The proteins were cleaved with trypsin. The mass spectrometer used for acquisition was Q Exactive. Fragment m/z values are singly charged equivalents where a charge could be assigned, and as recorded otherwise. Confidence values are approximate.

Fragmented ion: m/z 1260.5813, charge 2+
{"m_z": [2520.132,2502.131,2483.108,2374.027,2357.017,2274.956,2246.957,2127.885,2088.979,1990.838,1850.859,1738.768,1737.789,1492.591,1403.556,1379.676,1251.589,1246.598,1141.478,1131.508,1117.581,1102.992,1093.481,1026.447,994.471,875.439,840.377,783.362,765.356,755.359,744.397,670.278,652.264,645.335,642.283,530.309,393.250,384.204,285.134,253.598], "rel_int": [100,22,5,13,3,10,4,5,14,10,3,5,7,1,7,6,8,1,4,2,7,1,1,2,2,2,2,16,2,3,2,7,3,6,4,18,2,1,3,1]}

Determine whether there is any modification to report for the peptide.
Nope.

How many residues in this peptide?
The peptide is 23 residues long.

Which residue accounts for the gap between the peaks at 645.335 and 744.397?
The gap comes to 99.062. The residue that fits is valine (V), residue mass 99.068.

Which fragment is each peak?
285.134 -> int(HF); 384.204 -> int(HFV); 393.250 -> y3; 530.309 -> y4; 642.283 -> a7; 645.335 -> y5; 652.264 -> b7-H2O; 670.278 -> b7; 744.397 -> y6; 765.356 -> b8-H2O; 783.362 -> b8; 840.377 -> b9; 875.439 -> y7; 994.471 -> y17(2+); 1026.447 -> b11; 1117.581 -> y9; 1141.478 -> b12; 1379.676 -> y11; 1403.556 -> b14; 1737.789 -> y15; 1850.859 -> y16; 1990.838 -> b19; 2088.979 -> y18; 2127.885 -> b20; 2274.956 -> b21; 2357.017 -> b22-NH3; 2374.027 -> b22; 2520.132 -> parent

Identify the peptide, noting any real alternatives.
- STAGDTHLGGEDFDNKMVDHFVK (secure)

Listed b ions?
b7, b8, b9, b11, b12, b14, b19, b20, b21 and b22.

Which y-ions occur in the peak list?
y3, y4, y5, y6, y7, y9, y11, y15, y16, y17 and y18.

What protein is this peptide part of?
Uncharacterized protein (NEMVEDRAFT_v1g189485, A7SG65), residues 221 to 243.

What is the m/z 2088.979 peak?
The ion observed at m/z 2088.979 is y18. It represents the last 18 residues (THLGGEDFDNKMVDHFVK), charge 1+.